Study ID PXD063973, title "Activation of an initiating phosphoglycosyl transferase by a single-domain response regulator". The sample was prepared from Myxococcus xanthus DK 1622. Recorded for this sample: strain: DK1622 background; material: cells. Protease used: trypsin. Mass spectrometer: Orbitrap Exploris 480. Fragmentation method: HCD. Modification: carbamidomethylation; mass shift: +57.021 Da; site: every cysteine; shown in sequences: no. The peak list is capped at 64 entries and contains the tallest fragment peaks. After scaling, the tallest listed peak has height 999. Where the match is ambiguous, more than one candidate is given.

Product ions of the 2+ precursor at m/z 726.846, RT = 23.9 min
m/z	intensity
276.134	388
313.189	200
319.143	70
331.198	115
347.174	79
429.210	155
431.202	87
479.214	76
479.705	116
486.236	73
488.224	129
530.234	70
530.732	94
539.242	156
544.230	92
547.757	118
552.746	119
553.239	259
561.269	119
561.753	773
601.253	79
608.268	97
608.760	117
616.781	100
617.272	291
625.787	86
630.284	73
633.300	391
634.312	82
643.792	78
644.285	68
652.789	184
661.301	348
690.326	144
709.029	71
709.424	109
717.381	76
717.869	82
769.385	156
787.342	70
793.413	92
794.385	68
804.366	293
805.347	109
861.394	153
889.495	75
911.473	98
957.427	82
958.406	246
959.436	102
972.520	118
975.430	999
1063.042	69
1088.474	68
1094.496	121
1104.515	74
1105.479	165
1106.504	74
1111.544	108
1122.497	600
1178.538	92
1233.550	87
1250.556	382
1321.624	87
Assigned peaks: 276.13 internal FQ, 313.19 y3-H2O, 319.14 internal FGN, 331.20 y3, 347.17 internal FQA, 429.21 b4, 431.20 b9²⁺, 479.21 b10-H2O²⁺, 479.71 b10-NH3²⁺, 486.24 b5, 488.22 b10²⁺, 552.75 b11-H2O²⁺, 553.24 b11-NH3²⁺, 561.75 b11²⁺, 616.78 b12-H2O²⁺, 617.27 b12-NH3²⁺, 625.79 b12²⁺, 633.30 b6, 652.79 b13-NH3²⁺, 661.30 b13²⁺, 690.33 b7, 787.34 b8-NH3, 804.37 b8, 861.39 b9, 957.43 b10-H2O, 958.41 b10-NH3, 975.43 b10, 1105.48 b11-NH3, 1122.50 b11, 1250.56 b12
Possible peptides:
  KGNEGFGNGNFQAL (confidence 99%)
Modified residues: none; Molecular formula: C63H93N19O21; Monoisotopic mass: 1451.6793 Da